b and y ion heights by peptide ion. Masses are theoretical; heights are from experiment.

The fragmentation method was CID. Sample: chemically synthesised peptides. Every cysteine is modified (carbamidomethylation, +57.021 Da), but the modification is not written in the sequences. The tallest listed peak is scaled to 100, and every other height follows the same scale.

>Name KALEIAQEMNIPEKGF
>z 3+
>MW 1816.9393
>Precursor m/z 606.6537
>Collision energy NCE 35
Peak	M/Z	Relative	ion
1	200.139	1	b2
2	223.108	2	y2
3	278.179	1	b5^2+
4	289.153	14	y5^2+
5	313.223	2	b3
6	313.697	2	b6^2+
7	345.695	2	y6^2+
8	351.203	4	y3
9	377.727	1	b7^2+
10	402.716	1	y7^2+
11	442.248	18	b8^2+
12	442.266	18	b4
13	468.236	3	y8^2+
14	480.245	2	y4
15	507.768	6	b9^2+
16	532.758	3	y9^2+
17	555.350	12	b5
18	564.790	26	b10^2+
19	577.298	100	y5
20	621.332	73	b11^2+
21	626.387	5	b6
22	632.306	4	y11^2+
23	669.858	2	b12^2+
24	690.382	7	y6
25	734.379	3	b13^2+
26	753.369	1	y13^2+
27	754.446	3	b7
28	798.427	9	b14^2+
29	804.425	13	y7
30	809.911	1	y14^2+
31	826.937	32	b15^2+
32	845.429	1	y15^2+
33	883.488	6	b8
34	935.466	1	y8
35	1014.529	3	b9
36	1064.508	1	y9
37	1128.572	5	b10
38	1192.567	1	y10
39	1241.656	6	b11
40	1338.709	1	b12
41	1467.751	1	b13

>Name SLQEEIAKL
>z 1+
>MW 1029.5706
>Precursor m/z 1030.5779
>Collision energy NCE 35
Peak	M/Z	Relative	ion
1	329.182	9	b3
2	331.234	5	y3
3	444.318	20	y4
4	458.225	24	b4
5	573.361	19	y5
6	587.267	92	b5
7	700.351	85	b6
8	702.403	15	y6
9	771.388	100	b7
10	830.462	10	y7
11	899.483	19	b8
12	943.546	1	y8

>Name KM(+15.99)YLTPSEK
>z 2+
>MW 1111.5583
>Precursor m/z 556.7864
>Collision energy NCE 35
Peak	M/Z	Relative	ion
1	276.138	13	b2
2	276.155	13	y2
3	281.148	1	y5^2+
4	327.170	1	b5^2+
5	337.690	1	y6^2+
6	363.187	5	y3
7	375.696	1	b6^2+
8	419.212	1	b7^2+
9	419.221	1	y7^2+
10	439.201	4	b3
11	460.240	71	y4
12	483.734	9	b8^2+
13	492.739	20	y8^2+
14	552.285	1	b4
15	561.288	7	y5
16	653.333	30	b5
17	674.372	20	y6
18	750.385	1	b6
19	837.417	78	b7
20	837.435	78	y7
21	966.460	22	b8
22	984.471	100	y8

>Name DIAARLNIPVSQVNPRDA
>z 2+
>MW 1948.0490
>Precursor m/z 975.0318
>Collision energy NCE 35
Peak	M/Z	Relative	ion
1	300.155	1	b3
2	361.183	1	y3
3	371.193	1	b4
4	458.236	9	y4
5	493.257	1	y9^2+
6	527.294	5	b5
7	532.317	1	b10^2+
8	541.783	1	y10^2+
9	572.279	4	y5
10	575.833	1	b11^2+
11	598.325	1	y11^2+
12	640.378	2	b6
13	655.347	1	y12^2+
14	671.347	3	y6
15	689.396	1	b13^2+
16	746.418	1	b14^2+
17	754.421	7	b7
18	789.939	2	y14^2+
19	794.944	1	b15^2+
20	799.406	2	y7
21	825.458	6	y15^2+
22	860.976	12	y16^2+
23	867.505	17	b8
24	872.995	47	b16^2+
25	886.438	8	y8
26	917.518	93	y17^2+
27	930.508	100	b17^2+
28	964.557	1	b9
29	985.506	2	y9
30	1063.626	6	b10
31	1082.559	50	y10
32	1150.658	2	b11
33	1195.643	9	y11
34	1278.716	4	b12
35	1309.686	9	y12
36	1377.785	9	b13
37	1422.770	10	y13
38	1491.828	17	b14
39	1578.871	1	y14
40	1588.881	1	b15
41	1744.982	1	b16

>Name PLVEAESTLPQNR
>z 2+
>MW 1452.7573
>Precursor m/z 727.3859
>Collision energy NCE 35
Peak	M/Z	Relative	ion
1	211.144	2	b2
2	289.162	1	y2
3	310.213	4	b3
4	408.222	1	y7^2+
5	417.220	2	y3
6	439.255	7	b4
7	508.262	1	y9^2+
8	510.292	6	b5
9	514.273	100	y4
10	622.318	1	y11^2+
11	627.357	19	y5
12	639.335	12	b6
13	678.859	1	y12^2+
14	728.405	1	y6
15	815.437	22	y7
16	827.415	6	b8
17	940.499	19	b9
18	944.480	16	y8
19	1015.517	15	y9
20	1037.551	1	b10
21	1144.559	13	y10
22	1165.610	1	b11
23	1243.628	9	y11
24	1279.653	1	b12
25	1356.712	1	y12

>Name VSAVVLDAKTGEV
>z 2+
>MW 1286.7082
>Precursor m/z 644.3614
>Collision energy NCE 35
Peak	M/Z	Relative	ion
1	187.108	1	b2
2	247.129	1	y2
3	258.145	11	b3
4	302.669	1	y6^2+
5	304.150	2	y3
6	357.213	37	b4
7	360.182	1	y7^2+
8	405.198	13	y4
9	416.724	4	y8^2+
10	442.266	1	b9^2+
11	456.282	34	b5
12	466.258	1	y9^2+
13	492.790	1	b10^2+
14	515.793	3	y10^2+
15	521.301	2	b11^2+
16	533.293	29	y5
17	551.311	15	y11^2+
18	569.366	39	b6
19	585.822	54	b12^2+
20	594.827	1	y12^2+
21	604.330	31	y6
22	684.393	20	b7
23	719.357	83	y7
24	755.430	23	b8
25	832.441	100	y8
26	883.525	25	b9
27	931.509	72	y9
28	984.572	11	b10
29	1030.578	9	y10
30	1041.594	8	b11
31	1101.615	6	y11
32	1170.636	15	b12
33	1188.647	1	y12

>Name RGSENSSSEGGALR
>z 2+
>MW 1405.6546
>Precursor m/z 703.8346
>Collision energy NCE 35
Peak	M/Z	Relative	ion
1	214.130	2	b2
2	301.162	12	b3
3	345.182	1	y7^2+
4	359.240	3	y3
5	359.659	3	b7^2+
6	416.262	6	y4
7	430.204	11	b4
8	432.215	1	y9^2+
9	473.283	41	y5
10	489.236	7	y10^2+
11	496.207	1	b10^2+
12	524.718	3	b11^2+
13	544.247	8	b5
14	602.326	5	y6
15	616.779	7	b13^2+
16	625.784	6	y13^2+
17	631.279	9	b6
18	689.358	29	y7
19	718.311	2	b7
20	776.390	10	y8
21	805.344	3	b8
22	863.422	100	y9
23	934.386	32	b9
24	977.465	12	y10
25	991.408	2	b10
26	1048.429	8	b11
27	1119.466	12	b12
28	1193.539	1	y12
29	1232.550	14	b13
30	1250.561	8	y13

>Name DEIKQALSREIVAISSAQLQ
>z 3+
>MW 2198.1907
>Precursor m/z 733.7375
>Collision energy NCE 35
Peak	M/Z	Relative	ion
1	245.077	1	b2
2	260.160	3	y2
3	343.179	1	b6^2+
4	358.161	2	b3
5	388.219	1	y3
6	443.237	1	b8^2+
7	459.256	1	y4
8	486.256	1	b4
9	521.288	1	b9^2+
10	546.288	2	y5
11	614.314	3	b5
12	633.320	14	y6
13	642.351	7	b11^2+
14	685.352	23	b6
15	691.886	10	b12^2+
16	701.388	3	y13^2+
17	727.404	1	b13^2+
18	746.404	2	y7
19	757.930	1	y14^2+
20	783.946	43	b14^2+
21	793.449	1	y15^2+
22	798.436	1	b7
23	817.441	4	y8
24	827.462	5	b15^2+
25	870.978	3	b16^2+
26	885.468	2	b8
27	906.497	6	b17^2+
28	916.510	2	y9
29	970.526	53	b18^2+
30	978.068	3	y18^2+
31	1027.068	100	b19^2+
32	1029.594	1	y10
33	1041.569	1	b9
34	1042.589	2	y19^2+
35	1158.636	1	y11
36	1170.611	1	b10
37	1283.695	1	b11
38	1382.764	1	b12
39	1401.770	1	y13
40	1453.801	1	b13
41	1514.854	1	y14
42	1566.885	1	b14
43	1585.891	1	y15

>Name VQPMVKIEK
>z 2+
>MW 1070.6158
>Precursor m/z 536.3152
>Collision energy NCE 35
Peak	M/Z	Relative	ion
1	228.134	20	b2
2	259.171	1	y4^2+
3	276.155	1	y2
4	325.187	1	b3
5	342.199	1	b6^2+
6	374.225	1	y6^2+
7	389.239	1	y3
8	398.741	1	b7^2+
9	422.752	21	y7^2+
10	456.228	1	b4
11	463.262	1	b8^2+
12	486.781	2	y8^2+
13	555.296	1	b5
14	616.403	1	y5
15	683.391	1	b6
16	747.443	1	y6
17	796.475	1	b7
18	844.496	100	y7
19	925.518	1	b8
20	972.555	1	y8

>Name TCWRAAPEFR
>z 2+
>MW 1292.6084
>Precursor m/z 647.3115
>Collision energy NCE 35
Peak	M/Z	Relative	ion
1	262.086	5	b2
2	310.164	1	y5^2+
3	322.187	74	y2
4	338.155	1	b5^2+
5	422.200	1	b7^2+
6	423.733	1	y7^2+
7	448.165	1	b3
8	451.230	1	y3
9	516.772	5	y8^2+
10	548.283	10	y4
11	560.256	1	b9^2+
12	596.788	2	y9^2+
13	604.266	8	b4
14	619.320	10	y5
15	675.303	2	b5
16	690.357	12	y6
17	746.340	12	b6
18	843.393	1	b7
19	846.458	1	y7
20	972.436	100	b8
21	1032.537	1	y8
22	1119.504	7	b9

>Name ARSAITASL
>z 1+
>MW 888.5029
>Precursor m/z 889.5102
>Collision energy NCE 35
Peak	M/Z	Relative	ion
1	290.171	1	y3
2	315.178	9	b3
3	386.215	10	b4
4	391.219	2	y4
5	499.299	16	b5
6	504.303	3	y5
7	575.340	1	y6
8	600.346	10	b6
9	662.372	1	y7
10	671.383	31	b7
11	758.416	100	b8
12	818.473	7	y8

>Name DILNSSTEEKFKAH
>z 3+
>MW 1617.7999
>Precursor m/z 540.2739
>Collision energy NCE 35
Peak	M/Z	Relative	ion
1	156.077	2	y1
2	178.108	1	y3^2+
3	227.114	1	y2
4	229.118	13	b2
5	315.690	1	y5^2+
6	342.202	4	b3
7	355.209	1	y3
8	380.211	1	y6^2+
9	444.732	1	y7^2+
10	456.245	1	b4
11	495.256	1	y8^2+
12	502.277	30	y4
13	538.772	1	y9^2+
14	543.277	1	b5
15	559.272	1	b10^2+
16	582.288	9	y10^2+
17	630.372	4	y5
18	639.310	33	y11^2+
19	695.852	100	y12^2+
20	696.854	89	b12^2+
21	731.357	1	b7
22	732.372	4	b13^2+
23	759.415	1	y6
24	860.400	1	b8
25	888.457	1	y7
26	989.442	1	b9
27	989.505	1	y8
28	1076.537	1	y9
29	1117.537	1	b10
30	1163.569	1	y10
31	1264.606	1	b11
32	1277.612	1	y11

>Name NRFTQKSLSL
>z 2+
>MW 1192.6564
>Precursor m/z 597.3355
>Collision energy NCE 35
Peak	M/Z	Relative	ion
1	219.134	22	y2
2	271.151	18	b2
3	274.176	1	y5^2+
4	324.167	1	b5^2+
5	332.218	3	y3
6	338.205	2	y6^2+
7	388.214	14	b6^2+
8	418.220	14	b3
9	419.250	7	y4
10	431.730	49	b7^2+
11	462.263	9	y8^2+
12	488.272	74	b8^2+
13	519.267	25	b4
14	531.788	38	b9^2+
15	547.345	19	y5
16	647.326	94	b5
17	675.404	4	y6
18	775.421	100	b6
19	776.451	31	y7
20	862.453	21	b7
21	923.520	7	y8
22	975.537	13	b8
23	1062.569	1	b9